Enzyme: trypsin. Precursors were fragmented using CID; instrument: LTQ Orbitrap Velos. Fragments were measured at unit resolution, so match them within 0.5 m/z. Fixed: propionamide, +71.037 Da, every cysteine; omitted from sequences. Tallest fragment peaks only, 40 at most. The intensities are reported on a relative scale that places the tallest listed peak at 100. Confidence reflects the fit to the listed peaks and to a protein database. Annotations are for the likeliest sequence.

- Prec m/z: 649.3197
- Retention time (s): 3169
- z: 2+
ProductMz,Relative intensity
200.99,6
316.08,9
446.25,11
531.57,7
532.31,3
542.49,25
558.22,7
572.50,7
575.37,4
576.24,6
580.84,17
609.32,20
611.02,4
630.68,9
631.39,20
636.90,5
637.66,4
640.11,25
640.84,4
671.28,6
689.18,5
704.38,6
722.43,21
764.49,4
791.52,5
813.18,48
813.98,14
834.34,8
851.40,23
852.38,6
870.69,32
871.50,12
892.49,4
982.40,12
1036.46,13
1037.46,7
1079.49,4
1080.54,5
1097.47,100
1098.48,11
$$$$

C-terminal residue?
Lysine [K].

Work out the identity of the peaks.
b(3) 316.08; y(4) 446.25; b(5)-H2O 558.22; b(5) 576.24; y(5) 609.32; parent-H2O 2+ 640.11; b(6)-H2O 671.28; b(6) 689.18; y(6)-H2O 704.38; y(6) 722.43; b(7)-H2O or y(7)-NH3 834.34; y(7) 851.40; b(7) 852.38; y(8) 982.40; y(9)-H2O 1079.49; y(9) 1097.47; y(9) 13C 1098.48

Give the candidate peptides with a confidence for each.
1. TVDMELYDIAK (confidence 99%)

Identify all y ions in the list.
y4, y5, y6, y7, y8 and y9.

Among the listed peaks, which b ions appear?
b3, b5, b6 and b7.